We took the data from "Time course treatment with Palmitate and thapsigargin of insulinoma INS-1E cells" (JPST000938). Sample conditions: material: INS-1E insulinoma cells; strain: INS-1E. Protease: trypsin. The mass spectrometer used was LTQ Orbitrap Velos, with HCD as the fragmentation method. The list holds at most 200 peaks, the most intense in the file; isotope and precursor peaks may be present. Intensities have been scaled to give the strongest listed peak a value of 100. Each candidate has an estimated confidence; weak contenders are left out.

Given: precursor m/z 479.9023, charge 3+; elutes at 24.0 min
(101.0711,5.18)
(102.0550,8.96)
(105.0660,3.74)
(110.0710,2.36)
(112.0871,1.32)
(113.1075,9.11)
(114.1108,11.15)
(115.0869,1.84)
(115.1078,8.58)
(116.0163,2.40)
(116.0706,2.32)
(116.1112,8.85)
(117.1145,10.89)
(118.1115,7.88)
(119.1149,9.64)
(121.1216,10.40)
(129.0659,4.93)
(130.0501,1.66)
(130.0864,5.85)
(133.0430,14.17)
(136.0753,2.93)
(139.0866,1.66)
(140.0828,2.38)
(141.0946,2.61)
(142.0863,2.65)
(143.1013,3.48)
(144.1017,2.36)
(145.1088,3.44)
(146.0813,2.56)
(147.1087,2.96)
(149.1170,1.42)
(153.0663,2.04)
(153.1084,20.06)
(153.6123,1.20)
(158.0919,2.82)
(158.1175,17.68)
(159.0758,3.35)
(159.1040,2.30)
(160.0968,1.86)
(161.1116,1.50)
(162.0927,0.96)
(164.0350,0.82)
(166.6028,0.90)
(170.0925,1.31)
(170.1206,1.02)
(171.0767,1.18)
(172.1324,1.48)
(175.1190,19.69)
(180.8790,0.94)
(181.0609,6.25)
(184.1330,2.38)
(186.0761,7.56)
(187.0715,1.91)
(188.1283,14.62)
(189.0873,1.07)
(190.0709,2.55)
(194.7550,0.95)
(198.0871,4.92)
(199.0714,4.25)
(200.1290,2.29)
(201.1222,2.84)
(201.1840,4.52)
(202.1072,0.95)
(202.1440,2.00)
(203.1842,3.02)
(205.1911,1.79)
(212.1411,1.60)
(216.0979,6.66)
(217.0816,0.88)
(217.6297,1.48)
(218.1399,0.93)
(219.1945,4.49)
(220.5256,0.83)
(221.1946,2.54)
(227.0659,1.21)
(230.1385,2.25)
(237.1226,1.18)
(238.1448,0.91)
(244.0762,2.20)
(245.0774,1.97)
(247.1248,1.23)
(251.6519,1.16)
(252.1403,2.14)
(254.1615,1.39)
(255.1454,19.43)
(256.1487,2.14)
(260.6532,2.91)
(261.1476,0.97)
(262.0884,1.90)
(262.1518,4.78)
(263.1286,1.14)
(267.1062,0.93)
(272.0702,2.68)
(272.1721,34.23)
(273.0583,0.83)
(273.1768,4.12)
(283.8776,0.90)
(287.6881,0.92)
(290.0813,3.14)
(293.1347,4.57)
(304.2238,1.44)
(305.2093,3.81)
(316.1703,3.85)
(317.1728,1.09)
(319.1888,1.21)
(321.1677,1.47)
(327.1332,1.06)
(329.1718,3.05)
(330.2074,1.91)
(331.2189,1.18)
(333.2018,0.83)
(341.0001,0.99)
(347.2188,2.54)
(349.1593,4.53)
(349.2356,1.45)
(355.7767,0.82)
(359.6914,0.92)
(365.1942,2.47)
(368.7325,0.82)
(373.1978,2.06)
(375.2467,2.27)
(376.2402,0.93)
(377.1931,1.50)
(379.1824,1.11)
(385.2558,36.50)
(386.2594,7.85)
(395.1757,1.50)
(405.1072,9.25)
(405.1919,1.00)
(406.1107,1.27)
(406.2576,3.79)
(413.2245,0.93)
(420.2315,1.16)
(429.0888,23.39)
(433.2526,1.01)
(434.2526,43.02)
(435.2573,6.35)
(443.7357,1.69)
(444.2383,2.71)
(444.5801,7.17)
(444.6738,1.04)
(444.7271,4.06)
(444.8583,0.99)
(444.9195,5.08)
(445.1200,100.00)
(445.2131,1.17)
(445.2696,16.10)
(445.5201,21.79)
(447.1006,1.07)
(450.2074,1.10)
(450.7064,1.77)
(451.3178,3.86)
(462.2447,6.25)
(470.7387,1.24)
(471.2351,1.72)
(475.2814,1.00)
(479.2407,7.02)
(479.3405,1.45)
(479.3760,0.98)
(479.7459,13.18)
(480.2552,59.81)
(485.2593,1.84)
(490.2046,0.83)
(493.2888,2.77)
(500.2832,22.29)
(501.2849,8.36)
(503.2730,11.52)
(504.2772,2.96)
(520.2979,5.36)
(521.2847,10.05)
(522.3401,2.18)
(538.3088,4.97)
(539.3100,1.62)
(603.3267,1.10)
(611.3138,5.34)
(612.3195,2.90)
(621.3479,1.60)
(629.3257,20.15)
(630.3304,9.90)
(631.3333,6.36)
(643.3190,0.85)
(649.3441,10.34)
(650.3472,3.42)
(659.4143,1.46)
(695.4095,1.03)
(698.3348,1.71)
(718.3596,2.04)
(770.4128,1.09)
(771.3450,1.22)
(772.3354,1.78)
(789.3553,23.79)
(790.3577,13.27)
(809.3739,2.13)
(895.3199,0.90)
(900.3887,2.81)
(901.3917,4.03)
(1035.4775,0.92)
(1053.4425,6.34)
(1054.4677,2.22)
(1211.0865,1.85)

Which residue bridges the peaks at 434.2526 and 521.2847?
The residue mass of serine (S) is 87.0320, which matches the gap of 87.0321.

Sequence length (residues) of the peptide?
Length: 9 residues.

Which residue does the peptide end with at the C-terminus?
Residue: arginine (R).

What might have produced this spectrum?
[iTRAQ8plex]-ESQC[Carbamidomethyl]EDIPR
Conf.: confident

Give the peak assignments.
434.2526	b1
385.2558	y3
272.1721	y2
789.3553	y6
500.2832	y4
629.3257	y5
175.1190	y1
255.1454	y2-NH3
133.0430	imm(C(cam))
790.3577	y6+i
503.2730	b2-H2O
114.1108	tag reporter
117.1145	tag reporter
121.1216	tag reporter
649.3441	b3
521.2847	b2
630.3304	y5+i
119.1149	tag reporter
405.1072	int C[Carbamidomethyl]ED
113.1075	tag reporter
102.0550	imm(E)
116.1112	tag reporter
115.1078	tag reporter
501.2849	y4+i
118.1115	tag reporter
386.2594	y3+i
631.3333	y5+2i
435.2573	b1+i
1053.4425	b6
611.3138	y5-H2O
101.0711	imm(Q)
273.1768	y2+i
305.2093	whole tag
406.2576	a1
650.3472	b3+i
504.2772	b2-H2O+i
612.3195	y5-H2O+i
158.0919	y1-NH3
900.3887	y7-NH3
493.2888	a2
256.1487	y2-NH3+i
809.3739	b4
772.3354	y6-NH3
621.3479	a3
395.1757	y6^2
254.1615	y2-H2O
112.0871	imm(R-NH3)
406.1107	int C[Carbamidomethyl]ED+i
771.3450	y6-H2O
450.2074	y7-H2O^2

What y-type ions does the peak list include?
y1, y2, y3, y4, y5 and y6.

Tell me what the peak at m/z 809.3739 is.
At m/z 809.3739: b4, corresponding to the first 4 residues (ESQC), charge 1+.